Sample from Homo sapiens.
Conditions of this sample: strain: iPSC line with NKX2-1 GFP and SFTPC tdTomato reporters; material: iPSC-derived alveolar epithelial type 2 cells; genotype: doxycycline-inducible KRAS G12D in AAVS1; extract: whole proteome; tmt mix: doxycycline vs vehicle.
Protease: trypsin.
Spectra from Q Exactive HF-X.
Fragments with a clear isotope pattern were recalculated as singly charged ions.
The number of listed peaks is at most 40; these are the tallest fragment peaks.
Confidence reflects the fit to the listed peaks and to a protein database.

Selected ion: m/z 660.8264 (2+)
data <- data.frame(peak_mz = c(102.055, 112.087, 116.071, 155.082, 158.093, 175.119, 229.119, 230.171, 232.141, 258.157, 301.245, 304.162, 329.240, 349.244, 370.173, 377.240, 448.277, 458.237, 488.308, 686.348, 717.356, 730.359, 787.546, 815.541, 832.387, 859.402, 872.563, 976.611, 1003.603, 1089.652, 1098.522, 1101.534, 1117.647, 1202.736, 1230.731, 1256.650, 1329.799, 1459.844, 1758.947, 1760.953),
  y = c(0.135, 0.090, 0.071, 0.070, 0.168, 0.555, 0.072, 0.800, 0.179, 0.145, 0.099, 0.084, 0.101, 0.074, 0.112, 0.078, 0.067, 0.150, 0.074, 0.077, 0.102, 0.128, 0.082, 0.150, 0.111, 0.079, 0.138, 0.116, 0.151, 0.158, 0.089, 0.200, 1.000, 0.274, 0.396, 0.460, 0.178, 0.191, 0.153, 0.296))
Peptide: (tmt)-FAYTGTEM(ox)R - 0.90
PTMs: a TMT 6/10/11-plex tag on the N-terminus and oxidation on M8
Molecular formula: C55[13C]4H90N13[15N]O18S
Calculated mass: 1319.6383 Da
Mass error: -0.0 ppm
Backbone bonds with an ion: 3 of 8
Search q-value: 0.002
Protein match: Lys-63-specific deubiquitinase BRCC36 (BRCC3, P46736)
Neutral mass: 1319.638 Da
Fragment assignments:
- 102.055: imm(E)
- 112.087: imm(R-NH3)
- 158.093: y1-NH3+
- 175.119: y1+
- 230.171: cleaved tag
- 258.157: y2-CH4SO+
- 349.244: a1+
- 377.240: b1+
- 448.277: b2+